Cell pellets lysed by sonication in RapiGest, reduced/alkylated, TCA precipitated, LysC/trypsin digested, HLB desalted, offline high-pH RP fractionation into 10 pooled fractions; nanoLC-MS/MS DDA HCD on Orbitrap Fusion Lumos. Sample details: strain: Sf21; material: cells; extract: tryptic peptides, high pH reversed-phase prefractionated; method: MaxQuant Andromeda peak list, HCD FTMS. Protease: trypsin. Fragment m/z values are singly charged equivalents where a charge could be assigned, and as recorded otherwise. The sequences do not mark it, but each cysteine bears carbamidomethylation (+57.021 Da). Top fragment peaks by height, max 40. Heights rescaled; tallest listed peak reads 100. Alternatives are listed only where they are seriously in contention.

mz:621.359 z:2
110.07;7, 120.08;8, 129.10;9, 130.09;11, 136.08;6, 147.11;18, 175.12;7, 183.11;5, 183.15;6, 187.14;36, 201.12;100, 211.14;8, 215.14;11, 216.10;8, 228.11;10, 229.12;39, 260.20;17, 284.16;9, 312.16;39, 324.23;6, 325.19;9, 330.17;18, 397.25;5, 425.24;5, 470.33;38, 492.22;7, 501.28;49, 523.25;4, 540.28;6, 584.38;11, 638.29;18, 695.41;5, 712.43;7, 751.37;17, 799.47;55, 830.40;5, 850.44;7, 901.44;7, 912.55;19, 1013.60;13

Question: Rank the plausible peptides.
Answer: DLTLSQNPILK
Reliability: 0.99

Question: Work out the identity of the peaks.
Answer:
y1 147.11
y2 260.20
y4 470.33
y5 584.38
y6 712.43
y7 799.47
y8 912.55
y9 1013.60
b2 229.12
b3 330.17
y1-H2O 129.10
y1-NH3 130.09
y6-NH3 695.41
b3-H2O 312.16
b4-H2O 425.24
a2 201.12
internal-PI-CO 183.15
internal-LT-CO 187.14
internal-PI 211.14
internal-LT 215.14
internal-SQ 216.10
internal-PIL 324.23
internal-NPI 325.19

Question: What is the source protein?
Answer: Leucine-rich repeat-containing protein 4B (LOC118265358, A0A9R0CYT7, Spodoptera frugiperda), residues 135 to 145; it is shared, with other genes numbering 1.

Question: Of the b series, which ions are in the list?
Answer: b2 and b3.